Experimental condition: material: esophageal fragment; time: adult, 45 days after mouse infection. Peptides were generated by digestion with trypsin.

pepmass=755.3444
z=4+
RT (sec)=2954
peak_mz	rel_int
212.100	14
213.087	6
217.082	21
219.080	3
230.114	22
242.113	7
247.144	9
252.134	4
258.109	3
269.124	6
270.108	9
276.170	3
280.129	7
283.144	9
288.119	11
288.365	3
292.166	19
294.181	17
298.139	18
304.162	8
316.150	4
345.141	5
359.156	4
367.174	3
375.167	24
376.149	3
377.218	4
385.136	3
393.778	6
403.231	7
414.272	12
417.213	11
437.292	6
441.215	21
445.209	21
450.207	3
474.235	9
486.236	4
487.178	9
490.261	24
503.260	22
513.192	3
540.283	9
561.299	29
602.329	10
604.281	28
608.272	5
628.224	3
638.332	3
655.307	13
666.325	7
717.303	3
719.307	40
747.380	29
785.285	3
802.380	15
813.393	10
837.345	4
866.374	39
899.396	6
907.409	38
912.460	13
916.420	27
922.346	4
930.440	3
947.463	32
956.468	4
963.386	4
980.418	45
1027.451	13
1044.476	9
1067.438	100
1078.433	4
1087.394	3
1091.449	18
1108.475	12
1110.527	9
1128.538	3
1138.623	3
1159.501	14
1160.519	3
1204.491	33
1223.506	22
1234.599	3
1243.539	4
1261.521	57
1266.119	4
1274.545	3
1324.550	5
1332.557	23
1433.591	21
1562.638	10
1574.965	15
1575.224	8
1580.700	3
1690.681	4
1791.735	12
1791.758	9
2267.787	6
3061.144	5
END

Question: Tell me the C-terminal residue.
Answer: Arginine, written R.

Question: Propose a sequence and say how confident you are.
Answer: {"ESVFYKPNYVTQETAGHC[+57.0215]C[+57.0215]WASVER": 0.99}

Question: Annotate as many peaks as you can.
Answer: 217.082 -> b2; 230.114 -> internal TQ; 247.144 -> internal VF; 258.109 -> internal QE; 292.166 -> internal YK; 298.139 -> b3-H2O; 304.162 -> y2; 316.150 -> b3; 359.156 -> internal TQE; 367.174 -> internal TAGH; 375.167 -> internal PNY; 403.231 -> y3; 417.213 -> b7-H2O 2+; 445.209 -> b4-H2O; 474.235 -> b8-H2O 2+; 490.261 -> y4; 503.260 -> internal YKPN; 561.299 -> y5; 608.272 -> b5-H2O; 717.303 -> y12 2+; 747.380 -> y6; 837.345 -> y14-NH3 2+; 907.409 -> y7; 947.463 -> b8-H2O; 1027.451 -> y17 2+; 1067.438 -> y8; 1110.527 -> b9-H2O; 1128.538 -> b9; 1204.491 -> y9; 1261.521 -> y10; 1332.557 -> y11; 1433.591 -> y12; 1562.638 -> y13; 1791.758 -> y15

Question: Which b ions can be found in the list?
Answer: b2, b3 and b9.

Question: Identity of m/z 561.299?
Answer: The annotation at m/z 561.299 is y5, which stands for the last 5 residues (ASVER), charge 1+.